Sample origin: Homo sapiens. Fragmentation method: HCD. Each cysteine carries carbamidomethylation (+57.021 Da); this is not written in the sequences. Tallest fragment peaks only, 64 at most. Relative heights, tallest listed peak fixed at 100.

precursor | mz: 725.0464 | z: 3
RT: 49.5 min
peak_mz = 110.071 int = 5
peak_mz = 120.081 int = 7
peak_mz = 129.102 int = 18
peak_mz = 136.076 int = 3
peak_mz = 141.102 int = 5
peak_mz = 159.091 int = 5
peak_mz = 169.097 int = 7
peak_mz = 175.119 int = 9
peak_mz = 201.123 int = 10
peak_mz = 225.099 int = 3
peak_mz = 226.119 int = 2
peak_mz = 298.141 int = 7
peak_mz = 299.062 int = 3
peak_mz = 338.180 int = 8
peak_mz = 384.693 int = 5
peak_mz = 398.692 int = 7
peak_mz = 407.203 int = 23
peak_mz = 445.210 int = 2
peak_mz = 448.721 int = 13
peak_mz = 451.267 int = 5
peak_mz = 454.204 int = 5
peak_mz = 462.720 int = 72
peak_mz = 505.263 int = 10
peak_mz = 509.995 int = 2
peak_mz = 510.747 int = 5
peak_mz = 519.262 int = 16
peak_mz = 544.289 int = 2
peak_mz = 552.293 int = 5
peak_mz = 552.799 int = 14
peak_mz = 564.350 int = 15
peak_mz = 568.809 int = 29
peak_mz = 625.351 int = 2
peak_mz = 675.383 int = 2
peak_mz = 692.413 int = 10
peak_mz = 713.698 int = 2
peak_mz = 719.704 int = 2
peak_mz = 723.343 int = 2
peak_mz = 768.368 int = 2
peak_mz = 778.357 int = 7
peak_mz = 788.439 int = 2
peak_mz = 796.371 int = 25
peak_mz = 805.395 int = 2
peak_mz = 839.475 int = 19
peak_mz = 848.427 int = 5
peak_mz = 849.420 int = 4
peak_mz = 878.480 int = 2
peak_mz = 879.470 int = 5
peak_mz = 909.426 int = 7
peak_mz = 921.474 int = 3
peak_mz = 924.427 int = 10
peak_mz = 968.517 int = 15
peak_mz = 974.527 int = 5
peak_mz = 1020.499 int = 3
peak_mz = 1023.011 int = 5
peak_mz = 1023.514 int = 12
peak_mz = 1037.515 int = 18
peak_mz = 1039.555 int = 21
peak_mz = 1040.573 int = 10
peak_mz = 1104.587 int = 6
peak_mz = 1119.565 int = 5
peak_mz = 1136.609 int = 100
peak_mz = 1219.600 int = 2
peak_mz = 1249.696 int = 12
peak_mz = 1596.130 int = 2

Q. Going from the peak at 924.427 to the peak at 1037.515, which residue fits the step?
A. The gap is 113.088, which matches leucine or isoleucine (L/I), residue mass 113.084.

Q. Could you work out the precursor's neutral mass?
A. Evaluating 3 × (m/z − 1.00728) gives 2172.117 Da.

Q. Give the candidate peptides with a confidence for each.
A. {"KWQESHQLPAEFQLLYR": "99%"}

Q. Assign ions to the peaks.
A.
* 110.071 = imm H
* 120.081 = imm F
* 136.076 = imm Y
* 141.102 = internal PA-CO
* 159.091 = imm W
* 169.097 = internal PA
* 175.119 = y1
* 225.099 = internal SH
* 298.141 = internal PAE
* 338.180 = y2
* 398.692 = b6^2
* 445.210 = internal PAEF
* 451.267 = y3
* 454.204 = b7-NH3^2
* 462.720 = b7^2
* 510.747 = b8-NH3^2
* 519.262 = b8^2
* 564.350 = y4
* 568.809 = y9^2
* 625.351 = y10^2
* 675.383 = y5-NH3
* 692.413 = y5
* 778.357 = b6-H2O
* 796.371 = b6
* 805.395 = b13^2
* 839.475 = y6
* 921.474 = y15-NH3^2
* 924.427 = b7
* 968.517 = y7
* 1020.499 = b8-NH3
* 1023.011 = y16^2
* 1023.514 = y16^2 iso1
* 1037.515 = b8
* 1039.555 = y8
* 1136.609 = y9
* 1249.696 = y10

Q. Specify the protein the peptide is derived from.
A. Alpha-N-acetylneuraminate alpha-2,8-sialyltransferase ST8SIA3 (ST8SIA3, O43173), residues 349 to 365.

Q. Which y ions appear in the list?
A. y1, y2, y3, y4, y5, y6, y7, y8, y9, y10 and y16.

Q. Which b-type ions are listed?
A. b6, b7, b8 and b13.